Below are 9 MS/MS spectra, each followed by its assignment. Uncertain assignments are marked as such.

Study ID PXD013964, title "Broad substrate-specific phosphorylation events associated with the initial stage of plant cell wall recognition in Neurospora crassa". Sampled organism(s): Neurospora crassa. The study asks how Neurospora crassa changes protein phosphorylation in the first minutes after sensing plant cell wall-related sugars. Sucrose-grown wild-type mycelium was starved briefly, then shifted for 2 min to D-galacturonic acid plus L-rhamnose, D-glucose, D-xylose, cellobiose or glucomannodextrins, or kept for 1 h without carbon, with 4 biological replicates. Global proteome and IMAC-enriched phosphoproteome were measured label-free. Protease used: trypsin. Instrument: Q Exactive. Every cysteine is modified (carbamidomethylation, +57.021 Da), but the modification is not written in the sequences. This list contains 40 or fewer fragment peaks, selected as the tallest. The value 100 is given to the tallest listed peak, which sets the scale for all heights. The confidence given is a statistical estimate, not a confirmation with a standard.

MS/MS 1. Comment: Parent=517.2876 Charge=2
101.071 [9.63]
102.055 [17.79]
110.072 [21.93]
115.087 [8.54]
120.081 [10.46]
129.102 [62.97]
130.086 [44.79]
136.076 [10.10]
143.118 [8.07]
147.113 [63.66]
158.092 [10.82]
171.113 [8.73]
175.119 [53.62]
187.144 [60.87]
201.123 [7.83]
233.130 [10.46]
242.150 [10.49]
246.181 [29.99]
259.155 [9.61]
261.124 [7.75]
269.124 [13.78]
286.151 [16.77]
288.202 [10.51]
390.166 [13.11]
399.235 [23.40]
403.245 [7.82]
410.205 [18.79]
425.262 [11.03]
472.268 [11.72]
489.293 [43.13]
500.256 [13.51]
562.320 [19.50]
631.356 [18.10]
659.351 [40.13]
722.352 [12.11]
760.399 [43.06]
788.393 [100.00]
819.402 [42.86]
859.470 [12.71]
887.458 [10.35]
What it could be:
1. ERIPYEVK [0.99]
Molecular formula: C47H76N12O14
Peak assignments: y1 (147.113), y2 (246.181), b2 (286.151), b3 (399.235), b5 (659.351), b6 (788.393), b7 (887.458), y1-H2O (129.102), y1-NH3 (130.086), b2-NH3 (269.124), a1 (102.055), a5 (631.356), a6 (760.399), a7 (859.470), int. PYE (390.166), imm(Y) (136.076)

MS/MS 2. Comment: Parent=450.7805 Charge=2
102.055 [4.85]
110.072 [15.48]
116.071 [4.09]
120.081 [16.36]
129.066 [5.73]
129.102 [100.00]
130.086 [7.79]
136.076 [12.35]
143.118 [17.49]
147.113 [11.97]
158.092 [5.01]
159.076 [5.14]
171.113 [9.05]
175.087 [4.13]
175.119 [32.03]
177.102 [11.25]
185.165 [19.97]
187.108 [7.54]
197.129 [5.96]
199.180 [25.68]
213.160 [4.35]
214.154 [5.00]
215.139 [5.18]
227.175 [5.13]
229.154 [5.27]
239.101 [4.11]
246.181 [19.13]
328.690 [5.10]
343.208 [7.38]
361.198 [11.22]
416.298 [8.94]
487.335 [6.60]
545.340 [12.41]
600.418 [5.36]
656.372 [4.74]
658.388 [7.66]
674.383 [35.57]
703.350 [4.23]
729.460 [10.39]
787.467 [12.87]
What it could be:
1. LLEELKR [0.90]
2. ILEELKR [0.10]
These differ only by I and L, which have the same mass.
Molecular formula: C40H73N11O12
Peak assignments for the leading candidate: y1 (175.119), y3 (416.298), y4 (545.340), y5 (674.383), y6 (787.467), b2 (227.175), y1-NH3 (158.092), y5-H2O (656.372), y5-H2O 2+ (328.690), a2 (199.180), imm(E) (102.055)

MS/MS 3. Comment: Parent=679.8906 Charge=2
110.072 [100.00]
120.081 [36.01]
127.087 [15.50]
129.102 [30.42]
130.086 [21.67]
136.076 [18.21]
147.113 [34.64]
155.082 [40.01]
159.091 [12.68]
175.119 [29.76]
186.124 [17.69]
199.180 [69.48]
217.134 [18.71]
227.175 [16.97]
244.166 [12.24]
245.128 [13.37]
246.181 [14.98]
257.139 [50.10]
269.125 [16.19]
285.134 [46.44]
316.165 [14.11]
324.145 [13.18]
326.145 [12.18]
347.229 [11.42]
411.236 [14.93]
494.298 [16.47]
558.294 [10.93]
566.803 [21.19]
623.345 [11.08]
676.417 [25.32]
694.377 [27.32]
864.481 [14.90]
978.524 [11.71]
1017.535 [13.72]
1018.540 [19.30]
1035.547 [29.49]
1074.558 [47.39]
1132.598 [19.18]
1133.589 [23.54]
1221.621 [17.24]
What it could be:
1. ILPGNGLAEFTVK [0.99]
Molecular formula: C63H103N15O18
Peak assignments: y1 (147.113), y2 (246.181), y3 (347.229), y4 (494.298), y5 (623.345), y6 (694.377), y8 (864.481), y9 (978.524), y10 (1035.547), y11 (1132.598), y11 2+ (566.803), b2 (227.175), y1-H2O (129.102), y1-NH3 (130.086), y10-H2O (1017.535), y11-NH3 2+ (558.294), a2 (199.180), int. PG-CO (127.087), int. PG (155.082), int. PGN (269.125), int. PGNG (326.145), imm(F) (120.081)

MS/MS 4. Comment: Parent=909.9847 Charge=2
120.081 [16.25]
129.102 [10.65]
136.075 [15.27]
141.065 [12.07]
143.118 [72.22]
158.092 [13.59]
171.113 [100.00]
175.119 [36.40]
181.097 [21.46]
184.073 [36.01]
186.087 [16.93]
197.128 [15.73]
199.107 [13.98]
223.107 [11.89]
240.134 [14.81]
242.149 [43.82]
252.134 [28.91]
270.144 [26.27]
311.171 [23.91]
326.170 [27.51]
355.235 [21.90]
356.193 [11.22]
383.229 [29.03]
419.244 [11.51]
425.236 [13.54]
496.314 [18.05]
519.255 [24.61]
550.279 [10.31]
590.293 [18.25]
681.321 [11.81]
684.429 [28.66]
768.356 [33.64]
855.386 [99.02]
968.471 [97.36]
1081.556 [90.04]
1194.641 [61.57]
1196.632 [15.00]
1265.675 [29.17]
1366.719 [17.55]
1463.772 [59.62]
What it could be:
1. GLANPTALLLSSMMMLR [0.99]
Molecular formula: C78H139N21O22S3
Peak assignments: y1 (175.119), y3 (419.244), y4 (550.279), y5 (681.321), y6 (768.356), y7 (855.386), y8 (968.471), y9 (1081.556), y10 (1194.641), y11 (1265.675), y12 (1366.719), y13 (1463.772), b2 (171.113), b3 (242.149), b4 (356.193), y1-NH3 (158.092), a2 (143.118), int. PT-H2O (181.097), int. AN (186.087), int. PT (199.107), int. PTA-H2O (252.134), int. PTA (270.144), int. PTAL (383.229), int. PTALL (496.314)

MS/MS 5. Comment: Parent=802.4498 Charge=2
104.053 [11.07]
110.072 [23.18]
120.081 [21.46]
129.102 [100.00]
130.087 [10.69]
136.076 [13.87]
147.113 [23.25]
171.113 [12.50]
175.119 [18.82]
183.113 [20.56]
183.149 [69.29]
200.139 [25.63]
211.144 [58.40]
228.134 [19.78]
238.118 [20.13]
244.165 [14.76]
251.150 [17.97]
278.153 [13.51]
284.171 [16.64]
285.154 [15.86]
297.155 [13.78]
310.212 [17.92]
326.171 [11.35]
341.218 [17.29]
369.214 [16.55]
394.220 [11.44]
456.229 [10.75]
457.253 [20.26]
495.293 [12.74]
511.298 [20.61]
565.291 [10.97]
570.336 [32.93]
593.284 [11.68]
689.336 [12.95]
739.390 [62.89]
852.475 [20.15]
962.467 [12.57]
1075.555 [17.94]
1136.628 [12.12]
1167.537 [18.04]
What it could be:
1. ASPLVNAVIPMVQHK [0.99]
Molecular formula: C72H122N20O19S
Peak assignments: y1 (147.113), y2 (284.171), y4 (511.298), y6 (739.390), y7 (852.475), y10 (1136.628), b4 (369.214), y1-H2O (129.102), y1-NH3 (130.087), y3-H2O (394.220), b3-H2O (238.118), a3 (228.134), a4 (341.218), int. VNA (285.154), int. PLV (310.212), int. PMVQ (456.229), int. PLVNA (495.293), int. PMVQH (593.284), imm(M) (104.053), imm(H) (110.072)

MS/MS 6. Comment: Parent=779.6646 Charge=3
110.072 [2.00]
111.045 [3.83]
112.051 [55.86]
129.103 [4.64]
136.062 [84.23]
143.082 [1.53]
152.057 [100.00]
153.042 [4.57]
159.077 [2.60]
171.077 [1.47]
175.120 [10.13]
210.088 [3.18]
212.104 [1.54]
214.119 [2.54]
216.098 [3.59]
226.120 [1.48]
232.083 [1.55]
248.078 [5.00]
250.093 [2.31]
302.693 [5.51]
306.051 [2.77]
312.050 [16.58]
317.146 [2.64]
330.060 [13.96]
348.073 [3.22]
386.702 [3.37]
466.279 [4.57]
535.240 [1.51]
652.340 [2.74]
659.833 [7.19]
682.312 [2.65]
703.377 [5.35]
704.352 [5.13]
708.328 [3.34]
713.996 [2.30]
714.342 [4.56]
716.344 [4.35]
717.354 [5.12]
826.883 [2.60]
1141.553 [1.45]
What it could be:
1. ASS(ph)TTGSAAAAAAGGGPTS(ph)PSESKR [0.20]
2. ASST(ph)TGSAAAAAAGGGPTS(ph)PSESKR [0.15]
3. ASSTT(ph)GSAAAAAAGGGPTS(ph)PSESKR [0.10]
4. ASSTTGS(ph)AAAAAAGGGPTS(ph)PSESKR [0.05]
Localization is not certain.
Peak assignments for the leading candidate: y1 (175.120), y6 (703.377), b2 (159.077), y7-H3PO4 2+ (386.702), y12-H3PO4 (1141.553), y14-H2O 2+ (682.312)

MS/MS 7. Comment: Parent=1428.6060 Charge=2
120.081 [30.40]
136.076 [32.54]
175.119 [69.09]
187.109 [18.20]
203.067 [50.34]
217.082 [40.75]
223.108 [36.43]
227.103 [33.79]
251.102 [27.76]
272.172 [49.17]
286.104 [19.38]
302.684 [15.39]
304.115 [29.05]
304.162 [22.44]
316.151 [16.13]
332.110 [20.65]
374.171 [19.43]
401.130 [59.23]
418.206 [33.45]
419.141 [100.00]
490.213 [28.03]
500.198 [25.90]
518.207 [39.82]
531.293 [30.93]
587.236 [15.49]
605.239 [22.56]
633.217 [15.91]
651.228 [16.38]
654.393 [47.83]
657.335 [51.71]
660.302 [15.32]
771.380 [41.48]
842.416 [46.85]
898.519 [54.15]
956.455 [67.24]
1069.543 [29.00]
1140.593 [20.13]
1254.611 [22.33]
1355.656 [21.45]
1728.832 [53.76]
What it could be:
1. SDTDVSYFDPEFTNALNANGS(ph)LNER [0.99]
Molecular formula: C118H175N32O49P
Peak assignments: y1 (175.119), y2 (304.162), y3 (418.206), y4 (531.293), b2 (203.067), b3 (304.115), b4 (419.141), b5 (518.207), b6 (605.239), y6-H3PO4 (657.335), y7-H3PO4 (771.380), y8-H3PO4 (842.416), y9-H3PO4 (956.455), y10-H3PO4 (1069.543), y11-H3PO4 (1140.593), y12-H3PO4 (1254.611), y13-H3PO4 (1355.656), y16-H3PO4 (1728.832), b3-H2O (286.104), b4-H2O (401.130), b5-H2O (500.198), b6-H2O (587.236), a5 (490.213), int. VS (187.109), int. DT (217.082), int. SY-CO (223.108), int. PE (227.103), int. SY (251.102), int. TDV (316.151), int. DTD (332.110), int. PEF (374.171), int. PEFTNA (660.302), imm(F) (120.081), imm(Y) (136.076)

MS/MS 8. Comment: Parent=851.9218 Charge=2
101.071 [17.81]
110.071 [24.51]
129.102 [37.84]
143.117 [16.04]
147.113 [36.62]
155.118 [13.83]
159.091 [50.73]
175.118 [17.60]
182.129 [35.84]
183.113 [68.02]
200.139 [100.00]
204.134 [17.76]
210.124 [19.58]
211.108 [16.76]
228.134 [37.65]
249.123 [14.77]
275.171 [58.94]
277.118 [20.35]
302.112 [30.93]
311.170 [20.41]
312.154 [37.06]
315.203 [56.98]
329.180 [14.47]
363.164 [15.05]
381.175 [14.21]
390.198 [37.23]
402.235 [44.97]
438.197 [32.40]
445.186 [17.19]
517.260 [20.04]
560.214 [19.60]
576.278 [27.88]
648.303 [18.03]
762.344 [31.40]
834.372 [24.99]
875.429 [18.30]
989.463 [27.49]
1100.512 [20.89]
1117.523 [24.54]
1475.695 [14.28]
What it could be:
1. QVTSGIQNLNMDSPAK [0.99]
Molecular formula: C70H119N21O26S
Peak assignments: y1 (147.113), y3 (315.203), y4 (402.235), y5 (517.260), y6 (648.303), y7 (762.344), y8 (875.429), y9 (989.463), y10 (1117.523), y14 (1475.695), b2 (228.134), b3 (329.180), y1-H2O (129.102), y10-NH3 (1100.512), b2-H2O (210.124), b2-NH3 (211.108), b3-H2O (311.170), b3-NH3 (312.154), a1 (101.071), a2 (200.139)

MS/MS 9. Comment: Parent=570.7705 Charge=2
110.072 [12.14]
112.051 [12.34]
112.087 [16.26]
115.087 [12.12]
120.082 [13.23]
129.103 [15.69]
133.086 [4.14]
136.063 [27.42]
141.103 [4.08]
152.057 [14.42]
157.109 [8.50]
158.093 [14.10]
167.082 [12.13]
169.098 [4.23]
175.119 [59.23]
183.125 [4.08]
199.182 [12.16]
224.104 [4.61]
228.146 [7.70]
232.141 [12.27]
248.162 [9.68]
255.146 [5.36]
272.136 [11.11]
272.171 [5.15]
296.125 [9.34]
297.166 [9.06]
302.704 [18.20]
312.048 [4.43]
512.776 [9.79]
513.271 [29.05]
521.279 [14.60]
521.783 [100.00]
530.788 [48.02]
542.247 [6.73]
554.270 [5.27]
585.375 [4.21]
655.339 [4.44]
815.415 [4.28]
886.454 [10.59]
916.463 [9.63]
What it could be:
1. RAS(ph)MNIVNR [0.99]
Molecular formula: C42H78N17O16PS
Peak assignments: y1 (175.119), b2 (228.146), y1-H2O (157.109), y1-NH3 (158.093), y2-NH3 (272.136), y7-H3PO4 (815.415), y8-H3PO4 (886.454), b3-H3PO4 (297.166), b5-H3PO4 (542.247), b6-H3PO4 (655.339), precursor-H3PO4 2+ (521.783), imm(R-NH3) (112.087)